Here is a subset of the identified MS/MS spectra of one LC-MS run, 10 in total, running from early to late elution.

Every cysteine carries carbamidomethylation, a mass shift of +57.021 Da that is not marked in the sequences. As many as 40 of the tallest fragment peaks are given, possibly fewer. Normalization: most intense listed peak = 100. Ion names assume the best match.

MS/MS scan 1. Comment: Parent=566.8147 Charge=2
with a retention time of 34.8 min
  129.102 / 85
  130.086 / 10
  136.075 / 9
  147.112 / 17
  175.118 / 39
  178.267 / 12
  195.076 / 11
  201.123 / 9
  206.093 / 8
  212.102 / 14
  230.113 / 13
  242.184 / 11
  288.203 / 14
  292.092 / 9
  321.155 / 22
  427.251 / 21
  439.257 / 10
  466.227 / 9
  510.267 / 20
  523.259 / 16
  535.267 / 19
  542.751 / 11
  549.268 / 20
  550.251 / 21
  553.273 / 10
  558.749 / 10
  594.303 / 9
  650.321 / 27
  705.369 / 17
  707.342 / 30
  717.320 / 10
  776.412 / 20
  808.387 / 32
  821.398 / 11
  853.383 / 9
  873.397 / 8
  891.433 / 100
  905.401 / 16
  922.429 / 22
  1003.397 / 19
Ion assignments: y1 +K = 147.112, y5 = 535.267, y7 +GI = 705.369, y8 +A = 776.412, y9 +D = 891.433, y10²⁺ +K = 510.267, b2 +LK = 242.184, y1-H2O = 129.102, y1-NH3 = 130.086, y2-NH3 = 201.123
Sequences that fit:
* LKDAGITDTAK	99%
Modified residues: none | Formula: C48H85N13O18 | Share of listed intensity explained: 39% | Bonds covered: 6 of 10

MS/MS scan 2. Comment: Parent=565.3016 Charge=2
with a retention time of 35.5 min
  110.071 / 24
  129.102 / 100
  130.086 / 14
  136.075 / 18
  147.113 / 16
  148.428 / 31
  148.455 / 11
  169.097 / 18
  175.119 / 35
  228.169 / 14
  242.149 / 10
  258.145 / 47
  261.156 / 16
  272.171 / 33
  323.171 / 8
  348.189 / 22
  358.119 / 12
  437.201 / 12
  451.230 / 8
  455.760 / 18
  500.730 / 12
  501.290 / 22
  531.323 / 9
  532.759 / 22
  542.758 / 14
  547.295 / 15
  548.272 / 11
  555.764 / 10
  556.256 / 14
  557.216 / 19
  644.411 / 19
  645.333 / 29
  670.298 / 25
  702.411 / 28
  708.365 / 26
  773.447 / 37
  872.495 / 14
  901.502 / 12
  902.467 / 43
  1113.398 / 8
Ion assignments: y1 +R = 175.119, y4 +DLK = 531.323, y5 +L = 644.411, y6 +E = 773.447, y7 +Q = 901.502
Sequences that fit:
* NNQELDLKR	90%
Modified residues: none | Formula: C46H80N16O17 | Share of listed intensity explained: 13% | Bonds covered: 5 of 8

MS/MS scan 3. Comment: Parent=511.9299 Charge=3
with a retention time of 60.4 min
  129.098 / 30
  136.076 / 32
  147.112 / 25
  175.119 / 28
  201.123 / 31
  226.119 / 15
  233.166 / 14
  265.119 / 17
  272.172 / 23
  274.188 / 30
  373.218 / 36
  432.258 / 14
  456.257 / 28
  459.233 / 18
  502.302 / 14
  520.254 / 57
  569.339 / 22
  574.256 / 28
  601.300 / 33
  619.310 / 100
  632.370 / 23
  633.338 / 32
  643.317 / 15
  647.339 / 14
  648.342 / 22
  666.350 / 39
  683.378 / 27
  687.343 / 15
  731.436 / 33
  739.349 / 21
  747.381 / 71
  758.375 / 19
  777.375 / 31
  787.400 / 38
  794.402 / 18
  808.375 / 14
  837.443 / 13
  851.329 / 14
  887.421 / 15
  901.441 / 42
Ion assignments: y1 +R = 175.119, y2 +P = 272.172, y3 +T = 373.218, y4 +M[+15.9949] = 520.254, y5 +L = 633.338, y6 +N = 747.381, b5 = 619.310, b7 +PA = 787.400, b8 +N = 901.441, y4-CH4SO = 456.257, y5-CH4SO = 569.339, y6-CH4SO = 683.378, b5-H2O = 601.300, b8-CH4SO = 837.443
Sequences that fit:
* KLM[+15.9949]ETPANLM[+15.9949]TPR	99%
Modified residues: oxidation on M3 and oxidation on M10 | Formula: C64H112N18O21S2 | Share of listed intensity explained: 50% | Bonds covered: 7 of 12

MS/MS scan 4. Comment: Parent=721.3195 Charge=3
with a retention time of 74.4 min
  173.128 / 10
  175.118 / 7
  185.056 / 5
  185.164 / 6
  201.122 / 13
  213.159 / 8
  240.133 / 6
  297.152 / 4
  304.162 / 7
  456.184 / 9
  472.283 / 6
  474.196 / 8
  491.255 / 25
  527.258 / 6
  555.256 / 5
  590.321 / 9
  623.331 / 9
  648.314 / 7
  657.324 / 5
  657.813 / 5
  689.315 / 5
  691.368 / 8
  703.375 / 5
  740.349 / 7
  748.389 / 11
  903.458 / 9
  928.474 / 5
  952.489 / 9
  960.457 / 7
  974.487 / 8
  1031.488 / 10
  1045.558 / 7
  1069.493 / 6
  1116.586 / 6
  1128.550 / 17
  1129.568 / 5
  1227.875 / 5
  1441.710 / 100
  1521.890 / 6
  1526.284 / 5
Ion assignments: y1 +R = 175.118, y5 = 491.255, y6 +V = 590.321, y7 +T = 691.368, y8 +G = 748.389, y10 +GF = 952.489
Sequences that fit:
* DDTGYDHGTFTGFGTVTTGGR	90%
Modified residues: none | Formula: C92H132N26O35 | Share of listed intensity explained: 17% | Bonds covered: 6 of 20

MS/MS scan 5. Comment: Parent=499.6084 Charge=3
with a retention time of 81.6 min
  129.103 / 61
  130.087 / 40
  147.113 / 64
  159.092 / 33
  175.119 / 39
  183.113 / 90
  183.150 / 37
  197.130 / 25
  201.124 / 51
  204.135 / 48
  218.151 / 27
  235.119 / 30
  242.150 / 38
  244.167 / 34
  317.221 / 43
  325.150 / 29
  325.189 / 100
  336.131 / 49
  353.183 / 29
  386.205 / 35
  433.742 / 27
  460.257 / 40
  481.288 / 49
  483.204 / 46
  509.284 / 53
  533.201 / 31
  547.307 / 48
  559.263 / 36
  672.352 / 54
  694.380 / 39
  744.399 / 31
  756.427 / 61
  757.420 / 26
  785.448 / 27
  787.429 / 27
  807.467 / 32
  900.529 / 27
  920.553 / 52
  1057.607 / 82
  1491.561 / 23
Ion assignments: y1 +K = 147.113, y2 +G = 204.135, y3 +I = 317.221, y5 +TE = 547.307, y6 +F = 694.380, y7 +L = 807.467, y8 +L = 920.553, y9 +H = 1057.607, y1-H2O = 129.103, y1-NH3 = 130.087, b3-H2O = 325.150, b5-H2O = 559.263, b6-H2O = 672.352, a2 = 201.124
Sequences that fit:
* EVNPHLLFTEIGK	99%
Modified residues: none | Formula: C69H109N17O20 | Share of listed intensity explained: 40% | Bonds covered: 8 of 12

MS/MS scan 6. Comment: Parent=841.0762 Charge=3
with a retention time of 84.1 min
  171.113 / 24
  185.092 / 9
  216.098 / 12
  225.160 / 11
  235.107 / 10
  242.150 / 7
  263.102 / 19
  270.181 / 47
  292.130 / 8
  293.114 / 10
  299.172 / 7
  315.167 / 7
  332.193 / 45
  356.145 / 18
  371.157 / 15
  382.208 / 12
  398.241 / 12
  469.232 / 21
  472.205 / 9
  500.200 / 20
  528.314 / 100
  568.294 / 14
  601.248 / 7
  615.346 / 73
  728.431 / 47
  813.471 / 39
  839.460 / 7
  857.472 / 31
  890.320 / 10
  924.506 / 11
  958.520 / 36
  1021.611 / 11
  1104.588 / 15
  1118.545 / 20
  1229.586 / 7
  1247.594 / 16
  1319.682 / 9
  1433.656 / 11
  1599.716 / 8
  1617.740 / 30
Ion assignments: y3 +GQK = 332.193, y5 +PV = 528.314, y6 +S = 615.346, y7 +L = 728.431, y8 +E = 857.472, y9 +T = 958.520, y10 +C = 1118.545, y11 +E = 1247.594, y13 +GE = 1433.656, y15 +PS = 1617.740, b2 +GL = 171.113, b3 +V = 270.181, y3-NH3 = 315.167, y6-H2O²⁺ = 299.172, y8-H2O = 839.460, y11-H2O = 1229.586, int(PS) = 185.092, int(AY) = 235.107, int(IGA) = 242.150, int(GAY) = 292.130, int(YE) = 293.114, int(PSGE) = 371.157, int(PVGQ) = 382.208, int(PSGEE) = 500.200
Sequences that fit:
* GLVIGAYETPSGEECTELSPVGQK	99%
Modified residues: only the fixed ones | Formula: C108H173N27O40S | Share of listed intensity explained: 73% | Bonds covered: 12 of 23

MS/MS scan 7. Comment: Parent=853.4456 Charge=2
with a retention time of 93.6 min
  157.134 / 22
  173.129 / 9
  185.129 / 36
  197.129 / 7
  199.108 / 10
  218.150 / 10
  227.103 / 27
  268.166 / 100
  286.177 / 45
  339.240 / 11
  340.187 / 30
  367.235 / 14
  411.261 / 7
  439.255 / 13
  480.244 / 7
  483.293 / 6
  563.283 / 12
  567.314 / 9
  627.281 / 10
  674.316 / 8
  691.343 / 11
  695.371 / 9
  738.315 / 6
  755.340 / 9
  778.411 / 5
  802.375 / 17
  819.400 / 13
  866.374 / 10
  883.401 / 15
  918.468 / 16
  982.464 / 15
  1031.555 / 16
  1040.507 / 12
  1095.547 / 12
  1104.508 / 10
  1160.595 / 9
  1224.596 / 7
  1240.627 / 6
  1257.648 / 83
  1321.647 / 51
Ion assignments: y2 +AK = 218.150, y4 +FD = 480.244, y5 +M[+15.9949] = 627.281, y6 +Q = 755.340, y7 +Q = 883.401, y8 +V = 982.464, y9 +L = 1095.547, y10 +E = 1224.596, y11 +P = 1321.647, b2 +AL = 185.129, b3 +T = 286.177, y5-CH4SO = 563.283, y6-CH4SO = 691.343, y6-NH3 = 738.315, y7-CH4SO = 819.400, y7-NH3 = 866.374, y8-CH4SO = 918.468, y9-CH4SO = 1031.555, y10-CH4SO = 1160.595, y11-CH4SO = 1257.648, b3-H2O = 268.166, b4-H2O = 367.235, a2 = 157.134, int(VP) = 197.129, int(PE-CO) = 199.108, int(PE) = 227.103, int(PEL) = 340.187, int(LTVP) = 411.261, int(VPEL) = 439.255, int(PELVQ) = 567.314, int(PELVQQ) = 695.371
Sequences that fit:
* ALTVPELVQQM[+15.9949]FDAK	99%
Modified residues: oxidation on M11 | Formula: C76H124N18O24S | Share of listed intensity explained: 88% | Bonds covered: 11 of 14

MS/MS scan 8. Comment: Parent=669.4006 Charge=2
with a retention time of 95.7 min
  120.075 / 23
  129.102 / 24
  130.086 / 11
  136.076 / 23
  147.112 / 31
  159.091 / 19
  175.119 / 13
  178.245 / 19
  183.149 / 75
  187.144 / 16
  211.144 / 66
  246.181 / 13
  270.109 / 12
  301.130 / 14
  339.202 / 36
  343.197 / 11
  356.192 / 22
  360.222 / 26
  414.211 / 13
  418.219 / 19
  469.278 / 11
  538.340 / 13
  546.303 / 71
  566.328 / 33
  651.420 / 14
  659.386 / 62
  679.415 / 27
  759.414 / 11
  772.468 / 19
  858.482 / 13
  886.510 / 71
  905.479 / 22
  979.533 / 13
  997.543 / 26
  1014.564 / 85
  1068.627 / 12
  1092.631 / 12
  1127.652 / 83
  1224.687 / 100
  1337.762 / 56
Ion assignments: y1 +K = 147.112, y2 +V = 246.181, y3 +N = 360.222, y4 +W = 546.303, y5 +I = 659.386, y6 +I = 772.468, y7 +N = 886.510, y8 +Q = 1014.564, y9 +L = 1127.652, b2 +IP = 211.144, b5 +LQN = 566.328, b6 +I = 679.415, b9 +IWN = 1092.631, y1-H2O = 129.102, y1-NH3 = 130.086, y3-NH3 = 343.197, y8-NH3 = 997.543, a2 = 183.149, a6 = 651.420, int(WN) = 301.130, int(PLQ) = 339.202, int(LQN) = 356.192, int(IWN) = 414.211, int(LQNI) = 469.278, imm. W = 159.091
Sequences that fit:
* IPLQNIIWNVK	99%
Modified residues: none | Formula: C64H104N16O15 | Share of listed intensity explained: 71% | Bonds covered: 9 of 10

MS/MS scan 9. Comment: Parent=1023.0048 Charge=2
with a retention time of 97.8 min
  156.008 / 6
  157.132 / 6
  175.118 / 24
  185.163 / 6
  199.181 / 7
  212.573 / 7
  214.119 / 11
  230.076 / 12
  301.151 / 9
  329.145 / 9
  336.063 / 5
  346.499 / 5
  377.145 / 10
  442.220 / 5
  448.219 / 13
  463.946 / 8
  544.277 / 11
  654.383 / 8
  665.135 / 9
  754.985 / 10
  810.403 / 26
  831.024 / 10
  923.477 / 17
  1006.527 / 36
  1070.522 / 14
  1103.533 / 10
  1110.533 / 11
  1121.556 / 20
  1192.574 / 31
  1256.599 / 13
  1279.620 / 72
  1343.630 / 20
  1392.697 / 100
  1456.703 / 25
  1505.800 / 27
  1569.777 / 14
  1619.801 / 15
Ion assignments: y1 +R = 175.118, y8 = 810.403, y9 +L = 923.477, y10 +M[+15.9949] = 1070.522, y12 +AD = 1256.599, y13 +S = 1343.630, y14 +L = 1456.703, y15 +I = 1569.777, b4 = 377.145, y10-CH4SO = 1006.527, y11-CH4SO = 1121.556, y13-CH4SO = 1279.620, y14-CH4SO = 1392.697, int(GGV) = 214.119, int(DGG) = 230.076, int(DGGV) = 329.145
Sequences that fit:
* FDGGVILSADM[+15.9949]LGSYGSLAR	90%
Modified residues: oxidation on M11 | Formula: C89H141N23O30S | Share of listed intensity explained: 66% | Bonds covered: 9 of 19

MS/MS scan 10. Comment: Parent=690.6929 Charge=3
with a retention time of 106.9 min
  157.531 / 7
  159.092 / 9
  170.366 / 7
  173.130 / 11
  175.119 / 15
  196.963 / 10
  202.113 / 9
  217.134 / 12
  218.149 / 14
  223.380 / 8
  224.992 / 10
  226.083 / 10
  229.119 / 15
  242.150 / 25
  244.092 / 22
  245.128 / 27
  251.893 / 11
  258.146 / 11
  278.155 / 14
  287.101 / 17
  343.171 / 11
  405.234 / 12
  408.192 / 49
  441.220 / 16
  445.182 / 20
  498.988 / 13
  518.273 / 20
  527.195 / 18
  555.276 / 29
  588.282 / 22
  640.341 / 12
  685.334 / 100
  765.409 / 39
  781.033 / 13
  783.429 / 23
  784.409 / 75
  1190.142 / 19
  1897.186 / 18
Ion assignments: y2 +MK = 278.155, y3 +Y = 441.220, y4 +F = 588.282, y5 +P = 685.334, y5²⁺ = 343.171, y6 +V = 784.409, b7 = 783.429, b5-H2O = 555.276, b7-H2O = 765.409, int(PF-CO) = 217.134, int(NE-H2O) = 226.083, int(NE) = 244.092, int(PF) = 245.128, int(PFY) = 408.192
Sequences that fit:
* ESLKDPLFNEIVPFYMK	90%
Modified residues: none | Formula: C98H148N20O27S | Share of listed intensity explained: 58% | Bonds covered: 6 of 16

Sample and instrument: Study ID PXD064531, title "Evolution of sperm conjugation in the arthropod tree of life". Conditions of this sample: organism: Cuerna striata; material: spermatostyles (pooled from several males); extract: SDS-PAGE gel slice, in-gel tryptic digest; fraction: gel slice 3. The proteins underwent trypsin digestion. Which instrument? Orbitrap Fusion Lumos.